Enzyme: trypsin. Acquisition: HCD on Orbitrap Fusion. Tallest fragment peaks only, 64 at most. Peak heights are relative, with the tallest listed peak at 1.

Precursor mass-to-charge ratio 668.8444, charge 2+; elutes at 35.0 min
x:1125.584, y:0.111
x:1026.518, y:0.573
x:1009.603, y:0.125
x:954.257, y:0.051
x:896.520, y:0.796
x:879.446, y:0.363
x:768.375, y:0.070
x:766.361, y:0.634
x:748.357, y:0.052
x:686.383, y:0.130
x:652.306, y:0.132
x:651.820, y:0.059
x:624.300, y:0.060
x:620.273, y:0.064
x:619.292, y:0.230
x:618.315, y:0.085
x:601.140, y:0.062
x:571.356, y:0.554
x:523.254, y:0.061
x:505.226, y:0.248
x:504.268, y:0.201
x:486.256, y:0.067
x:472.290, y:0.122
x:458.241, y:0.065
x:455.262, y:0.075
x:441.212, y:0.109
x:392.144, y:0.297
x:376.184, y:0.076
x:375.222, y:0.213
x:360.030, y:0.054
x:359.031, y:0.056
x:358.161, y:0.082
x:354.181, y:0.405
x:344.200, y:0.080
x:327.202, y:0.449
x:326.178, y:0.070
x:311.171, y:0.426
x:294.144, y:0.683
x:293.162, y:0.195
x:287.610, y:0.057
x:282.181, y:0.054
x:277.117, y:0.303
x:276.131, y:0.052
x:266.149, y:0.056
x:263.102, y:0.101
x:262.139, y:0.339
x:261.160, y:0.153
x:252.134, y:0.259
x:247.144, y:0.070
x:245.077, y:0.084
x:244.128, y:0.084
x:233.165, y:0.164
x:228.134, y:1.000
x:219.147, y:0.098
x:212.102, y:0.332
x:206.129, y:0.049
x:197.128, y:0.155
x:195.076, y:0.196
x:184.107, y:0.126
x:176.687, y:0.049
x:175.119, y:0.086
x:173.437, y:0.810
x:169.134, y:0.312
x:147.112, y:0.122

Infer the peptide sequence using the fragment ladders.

Precursor: m/z 668.8444; charge: 2+; neutral mass: 1335.674 Da.

Reading the y ions from the C-terminus, with water plus a proton (19.018) as the start:
y1 147.112: +128.094 = K
y2 262.139: +115.027 = D
y3 375.222: +113.083 = L/I
y4 504.268: +129.046 = E
y5 619.292: +115.024 = D
y6 766.361: +147.069 = F
y7 879.446: +113.085 = L/I
y8 1026.518: +147.072 = F
y9 1125.584: +99.066 = V
End of the y ladder to MH+: 211.10 = a mass that would fit N + P

The b series is read from the N-terminus and starts from a proton (1.007):
b2 212.102: +211.095 = a mass that would fit N + P
b3 311.171: +99.069 = V
b4 458.241: +147.070 = F

From these steps alone: [211.095]VFLFDELDK. I and L are not distinguished.

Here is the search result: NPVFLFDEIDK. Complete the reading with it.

The gap of 211.095 is NP, calculated 211.096.
The peptide's calculated mass is 1335.671 Da.

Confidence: high
Interpreted peaks:
y1	147.112
a2	184.107
b2-NH3	195.076
b2	212.102
y2-H2O	244.128
y2	262.139
b3-H2O	293.162
b3-NH3	294.144
b3	311.171
int PVF	344.200
int DEI	358.161
y3	375.222
int LFD	376.184
int FDE	392.144
b4-NH3	441.212
b4	458.241
y4-H2O	486.256
y4	504.268
int LFDE	505.226
int FLFD	523.254
y5	619.292
y6-H2O	748.357
y6	766.361
y7	879.446
y8	1026.518
y9	1125.584